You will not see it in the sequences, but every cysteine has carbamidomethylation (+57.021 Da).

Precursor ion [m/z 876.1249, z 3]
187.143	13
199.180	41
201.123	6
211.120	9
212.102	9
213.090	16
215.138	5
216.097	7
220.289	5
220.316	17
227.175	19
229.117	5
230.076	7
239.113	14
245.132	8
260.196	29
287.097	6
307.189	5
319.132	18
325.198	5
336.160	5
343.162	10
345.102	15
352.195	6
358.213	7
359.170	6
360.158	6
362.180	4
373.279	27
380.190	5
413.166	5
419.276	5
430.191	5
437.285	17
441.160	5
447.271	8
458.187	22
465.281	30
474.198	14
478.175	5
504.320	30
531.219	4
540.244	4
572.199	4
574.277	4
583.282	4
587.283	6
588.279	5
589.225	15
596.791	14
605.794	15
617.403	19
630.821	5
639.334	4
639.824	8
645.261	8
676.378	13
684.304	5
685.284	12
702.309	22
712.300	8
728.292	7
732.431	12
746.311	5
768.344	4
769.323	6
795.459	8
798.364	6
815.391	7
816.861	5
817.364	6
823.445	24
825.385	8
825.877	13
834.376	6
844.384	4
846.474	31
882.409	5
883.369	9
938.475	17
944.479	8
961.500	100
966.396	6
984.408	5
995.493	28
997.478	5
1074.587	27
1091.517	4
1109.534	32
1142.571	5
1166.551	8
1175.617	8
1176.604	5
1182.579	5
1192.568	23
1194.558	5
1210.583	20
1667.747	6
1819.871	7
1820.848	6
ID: PGGGPGLSTPGGHPKPPHRGGGEPRGGR (speculative)
Matched peaks: 212.102 [b3], 825.385 [y9-NH3]

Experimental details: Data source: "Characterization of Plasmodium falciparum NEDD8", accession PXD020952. The analysed material came from Plasmodium falciparum D10. Recorded for this sample: strain: D10; material: asexual erythrocytic stage parasites (saponin-isolated); treatment: anti-HA immunoprecipitation; medium: RPMI1640-albumax in human erythrocytes; time: asynchronous culture; extract: anti-HA immunoprecipitate, in-gel trypsin digest. Peptides were generated by digestion with trypsin. Spectra from Q Exactive HF, fragmentation method HCD.